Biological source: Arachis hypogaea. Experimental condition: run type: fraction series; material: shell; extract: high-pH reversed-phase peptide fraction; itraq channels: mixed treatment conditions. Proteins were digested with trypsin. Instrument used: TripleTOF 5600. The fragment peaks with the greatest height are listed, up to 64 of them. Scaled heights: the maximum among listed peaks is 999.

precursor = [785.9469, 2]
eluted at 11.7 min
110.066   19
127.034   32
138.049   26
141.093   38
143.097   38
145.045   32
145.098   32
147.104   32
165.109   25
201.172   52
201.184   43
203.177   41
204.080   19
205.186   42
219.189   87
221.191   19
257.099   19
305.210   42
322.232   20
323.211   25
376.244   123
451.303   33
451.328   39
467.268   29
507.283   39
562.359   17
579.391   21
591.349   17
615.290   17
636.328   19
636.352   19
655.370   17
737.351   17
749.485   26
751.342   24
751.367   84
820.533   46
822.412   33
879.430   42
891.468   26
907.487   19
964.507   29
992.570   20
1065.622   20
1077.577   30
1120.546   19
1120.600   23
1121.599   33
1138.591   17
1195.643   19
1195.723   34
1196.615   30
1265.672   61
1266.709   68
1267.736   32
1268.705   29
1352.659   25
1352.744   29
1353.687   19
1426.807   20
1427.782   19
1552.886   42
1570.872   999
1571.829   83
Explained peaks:
y1 +K[+304.2054]	451.328
y2 +Q	579.391
y4 +GL	749.485
y5 +A	820.533
y8 +MED	1195.643
b1 +[+304.2054]-A	376.244
b2 +M	507.283
b3 +E	636.328
b4 +D	751.367
b5 +A	822.412
b6 +G	879.430
b8 +LQ	1120.546
y2-17	562.359
parent	1570.872
Leading candidate: [+304.2054]-AMEDAGLQK[+304.2054]
Confidence: 99%
Other contenders: none found
Mods: an iTRAQ 8-plex tag on the N-terminus and an iTRAQ 8-plex tag on K9 | Molecular formula: C53[13C]14H115N17[15N]2O21S | Calculated mass: 1569.8646 Da | Intensity explained: 49% | Cleavages seen: 8 of 8 | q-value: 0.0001 | Measured neutral mass: 1569.879 Da